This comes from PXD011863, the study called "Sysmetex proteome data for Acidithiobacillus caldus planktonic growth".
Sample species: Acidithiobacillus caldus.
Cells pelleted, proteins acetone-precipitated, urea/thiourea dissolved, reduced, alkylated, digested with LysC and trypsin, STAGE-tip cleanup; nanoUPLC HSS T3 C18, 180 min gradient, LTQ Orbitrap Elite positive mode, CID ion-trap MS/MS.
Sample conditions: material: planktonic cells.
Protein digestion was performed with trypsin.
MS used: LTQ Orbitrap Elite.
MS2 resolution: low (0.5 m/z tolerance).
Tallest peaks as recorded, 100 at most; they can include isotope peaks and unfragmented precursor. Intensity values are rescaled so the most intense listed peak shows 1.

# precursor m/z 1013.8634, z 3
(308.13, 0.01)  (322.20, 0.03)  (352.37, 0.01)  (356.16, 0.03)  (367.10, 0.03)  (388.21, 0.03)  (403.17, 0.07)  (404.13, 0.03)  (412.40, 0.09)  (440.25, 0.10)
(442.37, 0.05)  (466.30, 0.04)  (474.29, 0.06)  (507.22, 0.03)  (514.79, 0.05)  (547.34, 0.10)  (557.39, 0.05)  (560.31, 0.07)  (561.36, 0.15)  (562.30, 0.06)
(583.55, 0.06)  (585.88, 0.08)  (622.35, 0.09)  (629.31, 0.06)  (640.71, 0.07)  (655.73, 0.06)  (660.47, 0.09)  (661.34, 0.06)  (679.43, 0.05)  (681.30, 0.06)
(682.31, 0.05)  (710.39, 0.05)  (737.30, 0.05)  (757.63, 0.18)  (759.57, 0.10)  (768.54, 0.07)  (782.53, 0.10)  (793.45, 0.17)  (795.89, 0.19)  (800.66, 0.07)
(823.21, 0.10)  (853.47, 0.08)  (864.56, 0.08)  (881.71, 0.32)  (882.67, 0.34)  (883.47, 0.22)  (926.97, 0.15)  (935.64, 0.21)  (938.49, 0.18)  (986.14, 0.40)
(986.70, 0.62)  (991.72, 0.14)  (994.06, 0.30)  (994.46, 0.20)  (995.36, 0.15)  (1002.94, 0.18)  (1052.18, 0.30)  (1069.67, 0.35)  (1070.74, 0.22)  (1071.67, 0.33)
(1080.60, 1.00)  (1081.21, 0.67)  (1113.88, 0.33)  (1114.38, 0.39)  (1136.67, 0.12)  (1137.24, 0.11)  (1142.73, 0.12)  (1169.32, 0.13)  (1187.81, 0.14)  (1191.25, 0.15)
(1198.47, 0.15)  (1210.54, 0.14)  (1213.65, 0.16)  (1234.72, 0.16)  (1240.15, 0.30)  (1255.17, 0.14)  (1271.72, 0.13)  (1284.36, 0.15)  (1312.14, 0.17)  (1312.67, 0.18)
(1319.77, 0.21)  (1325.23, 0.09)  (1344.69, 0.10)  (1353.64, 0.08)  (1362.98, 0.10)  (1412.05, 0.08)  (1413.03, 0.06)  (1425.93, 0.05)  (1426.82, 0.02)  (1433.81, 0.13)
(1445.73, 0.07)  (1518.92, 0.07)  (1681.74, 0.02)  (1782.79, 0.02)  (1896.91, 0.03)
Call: VGQWLLAIGMPFGFYNTVTQGVVSALDR - highly likely
Molecular formula: C141H215N35O38S
Error: -0.1 ppm
Backbone bonds with an ion: 8 of 27
Order not shown by the fragments: V1-A7, P11-V22, L26-R28
Peak identities:
ion	m/z
y3	403.17
y4	474.29
y5	561.36
y6	660.47
y18++	986.14
y21++	1136.67
b7	768.54
b8	881.71
b9	938.49
b10	1069.67
b23++	1240.15
b6-H2O	679.43
b13-NH3	1353.64
y7 or b14++	759.57
y5 M+1	562.30
b10 M+1	1070.74